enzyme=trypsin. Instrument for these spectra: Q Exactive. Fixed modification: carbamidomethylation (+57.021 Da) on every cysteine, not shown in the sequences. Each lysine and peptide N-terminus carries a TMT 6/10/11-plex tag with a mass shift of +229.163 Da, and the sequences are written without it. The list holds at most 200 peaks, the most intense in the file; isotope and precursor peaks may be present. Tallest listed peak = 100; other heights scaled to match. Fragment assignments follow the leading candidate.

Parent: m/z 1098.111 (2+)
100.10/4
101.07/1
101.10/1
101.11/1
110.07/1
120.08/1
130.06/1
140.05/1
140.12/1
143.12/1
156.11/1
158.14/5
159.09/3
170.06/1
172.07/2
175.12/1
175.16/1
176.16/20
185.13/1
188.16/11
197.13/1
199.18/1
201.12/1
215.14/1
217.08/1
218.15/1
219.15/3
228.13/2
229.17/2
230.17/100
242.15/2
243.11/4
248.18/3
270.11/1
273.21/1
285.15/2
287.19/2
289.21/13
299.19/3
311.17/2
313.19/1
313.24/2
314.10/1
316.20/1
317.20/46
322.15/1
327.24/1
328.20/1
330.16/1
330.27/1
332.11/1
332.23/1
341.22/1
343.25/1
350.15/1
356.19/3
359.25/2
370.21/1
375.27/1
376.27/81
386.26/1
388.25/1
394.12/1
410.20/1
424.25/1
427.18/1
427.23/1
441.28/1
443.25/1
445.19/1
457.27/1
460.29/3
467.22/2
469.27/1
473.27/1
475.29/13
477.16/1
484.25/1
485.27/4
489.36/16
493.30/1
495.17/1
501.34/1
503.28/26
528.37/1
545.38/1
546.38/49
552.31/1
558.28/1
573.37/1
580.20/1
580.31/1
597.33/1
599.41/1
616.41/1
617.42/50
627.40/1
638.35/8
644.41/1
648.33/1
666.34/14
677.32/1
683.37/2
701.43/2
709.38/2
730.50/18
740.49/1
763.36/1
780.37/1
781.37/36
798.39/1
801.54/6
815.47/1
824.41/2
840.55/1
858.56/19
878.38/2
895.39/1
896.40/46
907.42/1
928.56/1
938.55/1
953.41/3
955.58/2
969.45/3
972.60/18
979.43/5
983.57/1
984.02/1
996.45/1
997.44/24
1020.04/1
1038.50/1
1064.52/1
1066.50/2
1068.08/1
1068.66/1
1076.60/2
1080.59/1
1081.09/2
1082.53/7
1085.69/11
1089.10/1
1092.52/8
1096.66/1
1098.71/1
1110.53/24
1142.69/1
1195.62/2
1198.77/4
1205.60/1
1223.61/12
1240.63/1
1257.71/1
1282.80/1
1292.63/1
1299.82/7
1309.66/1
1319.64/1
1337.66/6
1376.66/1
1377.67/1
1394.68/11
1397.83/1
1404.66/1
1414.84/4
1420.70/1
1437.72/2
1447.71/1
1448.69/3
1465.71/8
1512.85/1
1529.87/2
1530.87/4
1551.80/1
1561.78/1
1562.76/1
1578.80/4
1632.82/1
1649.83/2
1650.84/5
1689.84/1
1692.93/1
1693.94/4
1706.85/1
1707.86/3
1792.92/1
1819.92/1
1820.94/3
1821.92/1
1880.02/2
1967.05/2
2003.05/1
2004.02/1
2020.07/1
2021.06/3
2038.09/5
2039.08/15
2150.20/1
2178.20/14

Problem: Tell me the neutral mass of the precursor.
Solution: 2194.207 Da, obtained as 2 × (m/z − 1.00728).

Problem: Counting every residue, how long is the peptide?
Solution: 16 amino acid residues.

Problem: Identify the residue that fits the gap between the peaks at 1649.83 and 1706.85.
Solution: The two peaks differ by 57.02; this matches glycine (G), residue mass 57.02.

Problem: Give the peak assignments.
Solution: y1+ (376.27), y2+ (489.36), y3+ (546.38), y4+ (617.42), y5+ (730.50), y6+ (801.54), y7+ (858.56), y8+ (972.60), y9+ (1085.69), y10+ (1198.77), y11+ (1299.82), y12+ (1414.84), y13+ (1529.87), y14+ (1692.93), b1+ (317.20), b2+ (503.28), b3+ (666.34), b4+ (781.37), b5+ (896.40), b6+ (997.44), b7+ (1110.53), b8+ (1223.61), b9+ (1337.66), b10+ (1394.68), b11+ (1465.71), b12+ (1578.80), b13+ (1649.83), b14+ (1706.85), y1-NH3+ (359.25), y3-H2O+ (528.37), y4-H2O+ (599.41), y8-NH3+ (955.58), y9-NH3+ (1068.66), y11-NH3+ (1282.80), y12-NH3+ (1397.83), y13-NH3+ (1512.85), b2-H2O+ (485.27), b3-H2O+ (648.33), b4-H2O+ (763.36), b5-H2O+ (878.38), b6-H2O+ (979.43), b7-H2O+ (1092.52), b8-H2O+ (1205.60), b9-H2O+ (1319.64), b10-H2O+ (1376.66), b11-H2O+ (1447.71), b11-NH3+ (1448.69), b12-NH3+ (1561.78), b14-NH3+ (1689.84), a1+ (289.21), a2+ (475.29), a3+ (638.35), a6+ (969.45), a7+ (1082.53), a8+ (1195.62), a9+ (1309.66), a11+ (1437.72), precursor-H2O++ (1089.10), NG internal (172.07), AI internal (185.13), TL-H2O internal (197.13), TL internal (215.14), DT internal (217.08), LN internal (228.13), GAI internal (242.15), NGA internal (243.11), LNG internal (285.15), GAIA internal (313.19), DDT-H2O internal (314.10), WY-CO internal (322.15), DTL internal (330.16), DDT internal (332.11), LLN internal (341.22), WY internal (350.15), LNGA internal (356.19), YDD internal (394.12), DTLL internal (443.25), DDTL internal (445.19), YDDT internal (495.17), WYDD internal (580.20), W immonium (159.09), tag ion (230.17), b10-H2O+ isotope (1377.67)

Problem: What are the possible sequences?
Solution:
1. SWYDDTLLNGAIAGIK (near certain, 99%)

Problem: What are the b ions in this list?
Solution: b1, b2, b3, b4, b5, b6, b7, b8, b9, b10, b11, b12, b13 and b14.